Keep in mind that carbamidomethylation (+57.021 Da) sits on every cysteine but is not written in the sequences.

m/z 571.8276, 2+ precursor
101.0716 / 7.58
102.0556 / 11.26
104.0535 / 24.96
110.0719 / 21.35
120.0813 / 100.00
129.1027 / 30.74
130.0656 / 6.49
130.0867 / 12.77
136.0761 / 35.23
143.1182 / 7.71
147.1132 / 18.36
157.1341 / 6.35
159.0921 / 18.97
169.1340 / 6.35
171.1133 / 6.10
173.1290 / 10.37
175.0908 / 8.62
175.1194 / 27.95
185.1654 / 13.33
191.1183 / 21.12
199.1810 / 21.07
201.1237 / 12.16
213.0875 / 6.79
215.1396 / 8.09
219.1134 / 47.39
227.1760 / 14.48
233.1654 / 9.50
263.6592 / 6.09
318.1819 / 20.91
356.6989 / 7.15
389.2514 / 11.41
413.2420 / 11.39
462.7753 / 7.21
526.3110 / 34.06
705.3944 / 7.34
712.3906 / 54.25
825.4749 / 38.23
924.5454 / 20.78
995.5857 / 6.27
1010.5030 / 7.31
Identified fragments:
175.1194,y_1 +R
389.2514,y_3 +LT
526.3110,y_4 +H
263.6592,y_4^2+
712.3906,y_5 +W
356.6989,y_5^2+
825.4749,y_6 +L
413.2420,y_6^2+
924.5454,y_7 +V
462.7753,y_7^2+
995.5857,y_8 +A
219.1134,b_2 +FA
318.1819,b_3 +V
191.1183,a_2
143.1182,internal AV-28
171.1133,internal AV
215.1396,internal LT
110.0719,imm H
120.0813,imm F
159.0921,imm W
What it could be:
1. FAVLWHLTR - 0.99
Mods: none; Bond coverage: 7 of 8; Protein: Protein DOP1A (DOP1A, Q5JWR5); Protein's organism: Homo sapiens; Precursor neutral mass: 1141.641 Da

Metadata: Species sampled: Homo sapiens. Recorded for this sample: material: bladder tissue; method: LC-MS/MS, Q Exactive HF. The proteins underwent trypsin digestion. The data were collected using HCD fragmentation.